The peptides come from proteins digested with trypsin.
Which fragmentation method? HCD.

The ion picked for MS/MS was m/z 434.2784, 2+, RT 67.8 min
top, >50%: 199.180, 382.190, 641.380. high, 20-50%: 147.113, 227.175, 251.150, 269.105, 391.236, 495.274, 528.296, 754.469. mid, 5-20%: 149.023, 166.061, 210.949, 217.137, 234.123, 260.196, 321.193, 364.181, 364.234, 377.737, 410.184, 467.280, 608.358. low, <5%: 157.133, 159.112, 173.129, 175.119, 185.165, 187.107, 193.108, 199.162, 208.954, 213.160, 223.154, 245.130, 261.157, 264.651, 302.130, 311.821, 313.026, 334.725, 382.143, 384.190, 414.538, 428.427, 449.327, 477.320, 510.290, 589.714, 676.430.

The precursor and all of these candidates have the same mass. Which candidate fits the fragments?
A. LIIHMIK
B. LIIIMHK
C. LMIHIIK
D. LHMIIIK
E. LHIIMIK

Answer: A

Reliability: 99%
Interpreted peaks: 147.113 y1, 199.180 a2, 217.137 int(MI-CO), 223.154 int(IH-CO), 227.175 b2, 245.130 int(MI), 251.150 int(IH), 260.196 y2, 264.651 y4^2+, 269.105 int(HM), 321.193 y5^2+, 364.234 int(IIH), 377.737 y6^2+, 382.190 int(IHM), 391.236 y3, 477.320 b4, 495.274 int(IIHM), 528.296 y4, 608.358 b5, 641.380 y5, 754.469 y6